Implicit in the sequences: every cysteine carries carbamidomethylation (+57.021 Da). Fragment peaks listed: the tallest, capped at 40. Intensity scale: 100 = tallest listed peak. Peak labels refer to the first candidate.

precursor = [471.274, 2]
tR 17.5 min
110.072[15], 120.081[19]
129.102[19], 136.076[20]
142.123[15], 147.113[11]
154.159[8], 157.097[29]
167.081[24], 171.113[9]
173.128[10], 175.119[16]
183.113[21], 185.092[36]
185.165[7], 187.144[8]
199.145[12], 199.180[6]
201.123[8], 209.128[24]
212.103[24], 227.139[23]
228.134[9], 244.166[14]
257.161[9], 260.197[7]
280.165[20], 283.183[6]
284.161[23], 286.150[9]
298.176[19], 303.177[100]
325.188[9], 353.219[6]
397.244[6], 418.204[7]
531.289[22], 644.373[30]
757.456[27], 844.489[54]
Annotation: 303.177 y2, 844.489 y7, 185.092 b2, 644.373 y5, 157.097 a2, 757.456 y6, 167.081 b2-H2O, 531.289 y4, 183.113 int. SL-H2O, 280.165 b3-H2O, 298.176 b3, 175.119 y1, 173.128 int. SL-CO, 286.150 y2-NH3, 201.123 int. SL, 418.204 y3
Candidate peptides: {"PSLLLDQR": "99%"}
Modifications: none
Molecular formula: C41H72N12O13
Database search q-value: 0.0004
Neutral mass: 940.533 Da
Termini: one end was not made by the enzyme
Order taken from the database: none

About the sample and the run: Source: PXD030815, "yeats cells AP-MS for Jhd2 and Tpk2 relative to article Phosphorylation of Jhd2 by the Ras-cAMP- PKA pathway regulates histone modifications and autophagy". Source organism: Saccharomyces cerevisiae. Digestion was done with trypsin. Instrument = Q Exactive HF; fragmentation = HCD.